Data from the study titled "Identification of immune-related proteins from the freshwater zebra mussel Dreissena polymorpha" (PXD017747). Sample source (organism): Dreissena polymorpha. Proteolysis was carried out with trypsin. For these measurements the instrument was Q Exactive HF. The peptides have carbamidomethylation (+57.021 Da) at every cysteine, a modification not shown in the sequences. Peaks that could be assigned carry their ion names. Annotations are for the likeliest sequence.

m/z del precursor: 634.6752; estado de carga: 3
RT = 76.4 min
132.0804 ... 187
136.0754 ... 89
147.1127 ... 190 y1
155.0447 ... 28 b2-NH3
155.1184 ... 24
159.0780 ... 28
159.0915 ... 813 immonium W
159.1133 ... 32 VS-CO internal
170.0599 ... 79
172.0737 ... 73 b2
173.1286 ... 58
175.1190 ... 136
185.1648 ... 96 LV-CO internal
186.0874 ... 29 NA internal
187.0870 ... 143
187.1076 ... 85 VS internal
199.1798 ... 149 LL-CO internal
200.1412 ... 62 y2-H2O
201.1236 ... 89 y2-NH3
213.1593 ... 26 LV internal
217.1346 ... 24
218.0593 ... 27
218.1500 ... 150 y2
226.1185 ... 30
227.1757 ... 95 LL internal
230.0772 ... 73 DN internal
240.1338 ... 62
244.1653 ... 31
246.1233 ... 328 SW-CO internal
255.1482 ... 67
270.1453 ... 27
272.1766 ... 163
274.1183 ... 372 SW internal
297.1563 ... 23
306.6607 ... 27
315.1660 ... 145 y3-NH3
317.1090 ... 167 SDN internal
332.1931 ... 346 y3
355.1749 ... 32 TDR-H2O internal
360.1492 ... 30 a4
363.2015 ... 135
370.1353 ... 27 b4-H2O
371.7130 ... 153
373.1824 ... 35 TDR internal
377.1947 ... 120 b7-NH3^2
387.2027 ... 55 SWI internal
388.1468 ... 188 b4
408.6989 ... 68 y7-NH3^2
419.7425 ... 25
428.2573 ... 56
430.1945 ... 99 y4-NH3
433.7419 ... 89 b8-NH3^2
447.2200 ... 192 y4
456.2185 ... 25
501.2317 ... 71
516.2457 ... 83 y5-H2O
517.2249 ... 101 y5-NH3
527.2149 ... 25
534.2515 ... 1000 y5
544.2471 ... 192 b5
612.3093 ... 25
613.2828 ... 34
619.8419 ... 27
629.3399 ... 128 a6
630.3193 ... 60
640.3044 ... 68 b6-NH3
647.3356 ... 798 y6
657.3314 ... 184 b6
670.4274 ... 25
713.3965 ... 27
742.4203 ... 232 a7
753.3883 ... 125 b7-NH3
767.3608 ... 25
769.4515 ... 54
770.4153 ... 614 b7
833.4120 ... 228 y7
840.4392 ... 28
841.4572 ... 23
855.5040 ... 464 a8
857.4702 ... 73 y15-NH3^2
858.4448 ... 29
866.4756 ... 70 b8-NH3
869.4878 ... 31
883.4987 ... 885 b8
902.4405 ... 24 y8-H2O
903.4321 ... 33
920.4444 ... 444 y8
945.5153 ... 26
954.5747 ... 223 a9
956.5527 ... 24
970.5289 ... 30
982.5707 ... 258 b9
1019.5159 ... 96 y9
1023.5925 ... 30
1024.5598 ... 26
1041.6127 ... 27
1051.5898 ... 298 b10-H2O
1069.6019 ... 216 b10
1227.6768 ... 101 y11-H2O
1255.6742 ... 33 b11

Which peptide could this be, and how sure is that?
GNTDRLLLVSWISDNAK (confident)